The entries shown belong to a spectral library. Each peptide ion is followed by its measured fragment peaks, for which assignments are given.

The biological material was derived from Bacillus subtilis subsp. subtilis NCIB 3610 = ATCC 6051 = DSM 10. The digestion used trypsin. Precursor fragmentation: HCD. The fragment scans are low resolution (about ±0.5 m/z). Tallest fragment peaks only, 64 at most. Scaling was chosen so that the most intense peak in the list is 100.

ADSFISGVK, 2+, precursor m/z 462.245
201.15 8
202.17 6
203.17 7
207.10 26
214.14 10
216.18 5
217.16 6
228.12 7 y2-H2O
233.14 6
235.08 16
240.19 6
244.07 6
246.13 12 y2
249.11 17
255.18 5
256.07 12 b3-H2O
258.10 8
260.14 8
261.16 18
262.20 14
274.07 12 b3
289.14 5
303.20 25 y3
304.21 9
315.17 6
316.16 7
329.16 10
330.13 8
332.10 7
343.20 8
347.17 7
348.22 13
349.11 15
357.12 12
358.04 9
360.19 9
361.14 10
375.15 28
376.10 6
390.22 76 y4
391.19 12 y4 M+1
394.90 5
403.08 9 b4-H2O
417.10 5
418.02 11
431.83 7
444.25 15
445.14 8
453.39 8 precursor-H2O^2+
474.12 6
485.35 6
503.23 85 y5
504.20 17 y5 M+1
559.25 8
560.44 7
650.29 36 y6
651.36 7 y6 M+1
697.30 7
719.26 6 y7-H2O
737.31 100 y7
738.39 24 y7 M+1
834.35 11 y8-H2O
852.34 28 y8
853.32 9 y8 M+1
Confidence: confident, 99%

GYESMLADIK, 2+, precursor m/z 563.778
217.21 16
221.09 68 b2
233.09 16
234.15 13
235.13 11
245.11 10
249.19 56
250.20 24
260.23 63 y2
261.17 17
265.11 12
277.14 39
278.20 17
283.16 12
284.19 12
300.16 25
301.12 11
305.18 15
312.13 12
330.09 13
332.15 14 b3-H2O
350.10 11 b3
357.12 13 y3-H2O
375.16 37 y3
376.12 12 y3 M+1
376.90 18
383.37 13
395.23 21
417.02 10
418.16 22
419.16 20
431.11 13
437.15 11 b4
443.14 12
446.23 57 y4
447.36 35
465.16 16
475.18 15
500.20 14
501.27 13
508.19 16
514.40 11
517.23 10
518.20 33
519.24 15
536.18 11
546.31 38
559.22 46 y5
560.13 12 y5 M+1
588.26 11
589.26 12
647.13 11
690.29 34 y6
718.32 12
719.52 10
752.36 36 b7
777.33 100 y7
778.34 31 y7 M+1
849.30 23 b8-H2O
850.34 43
866.38 14
888.35 23 y8-H2O
906.41 84 y8
907.48 27 y8 M+1
Confidence: confident, 99%

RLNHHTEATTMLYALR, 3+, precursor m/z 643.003
217.08 22
226.12 30
227.17 45
242.13 26 a2
244.09 100
245.19 49
259.16 24
271.24 21
275.16 23
276.12 47
284.13 23
285.16 20
294.20 18
315.97 29
328.16 25
330.10 22
357.19 24
358.16 24
376.16 22
380.16 24 b6^2+
384.16 19 b3
391.02 25
421.79 36
431.06 19
435.96 27
439.23 25
444.91 34 b7^2+
460.16 24
471.37 19 b8-H2O^2+
480.11 23 b8^2+
489.17 23
493.23 41
503.90 20
506.26 21
521.33 83 b4
522.21 27
527.17 21
530.43 22
554.36 29
571.99 26
581.61 18 b10^2+
600.23 23
617.10 21
620.44 29
625.20 38
630.46 22
634.21 42
635.23 33
636.23 23
637.14 44 precursor-H2O^3+
685.27 20
686.26 21
703.80 19 y12^2+ or b12^2+
728.28 21
733.22 19
746.24 19
747.29 38
826.78 22
867.50 26 y7
893.22 22
894.32 47
968.47 27 y8
1041.42 64
1042.38 22
Confidence: confident, 99%

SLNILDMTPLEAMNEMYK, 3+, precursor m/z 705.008
201.17 47
211.08 28
215.20 51
217.26 28
228.08 54
229.15 42
242.03 30
243.00 51
272.16 51
310.11 51 y2
311.10 36
313.01 38
315.06 50 b3
316.14 36
328.23 32
330.07 35
331.18 42
341.18 49
373.03 50
375.09 32
396.13 33
399.20 32
410.15 29 b4-H2O
411.16 48
413.13 41
424.03 28 y3-NH3
428.17 54 b4
429.31 53
441.14 30 y3
443.14 39
444.23 36
445.08 39
446.17 35
460.03 27
461.85 34
477.16 37
490.26 63
491.15 65
496.04 29
503.23 27
521.03 31
537.20 36
540.21 38
541.20 56 b5
556.21 29 y9-NH3^2+ or y9-H2O^2+
558.25 30
561.07 30
564.23 38
571.07 28
574.29 36
575.15 30
592.18 66
606.17 32
634.27 33
659.46 39
660.36 52
670.28 50
677.24 64
684.24 46 y5
687.23 100
688.25 67
815.23 32 y6
906.76 28
1015.25 37 y8
Confidence: confident, 99%

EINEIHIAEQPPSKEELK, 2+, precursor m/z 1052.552
215.16 9 a2
223.18 9
226.14 4
243.15 6
244.19 21
251.11 12
260.18 8 y2
313.05 4
339.09 18 b3-H2O
357.20 19 b3
371.09 7 y3-H2O
372.16 5
385.14 5
389.21 7 y3
410.19 14
451.07 8
458.19 5 a4
468.09 19 b4-H2O
469.10 5
486.15 41 b4
494.17 5
500.22 5 y4-H2O
518.25 10 y4
539.23 5
571.22 8 a5
579.24 12
581.07 4
599.17 18 b5
607.00 4
646.42 5 y5
668.17 15
708.19 8
718.33 13 b6-H2O
719.34 7
733.28 5 y6
736.23 49 b6
737.28 14 b6 M+1
753.55 18 y13^2+
781.31 25
782.36 5
799.24 4
821.26 8
830.40 11 y7
831.33 9
849.37 39 b7
850.33 6 b7 M+1
909.53 9 y8-H2O
920.41 14 b8
922.97 9
927.66 100 y8
931.41 6 y16^2+
988.51 4
1031.43 5 b9-H2O
1038.48 18 y9-NH3
1043.86 31 precursor-H2O^2+
1049.64 15
1055.49 8 y9
1066.50 6
1159.44 9 b10-H2O
1160.42 5
1177.57 28 b10
1178.67 6 b10 M+1
1184.62 10 y10
1185.66 6 y10 M+1
Confidence: confident, 99%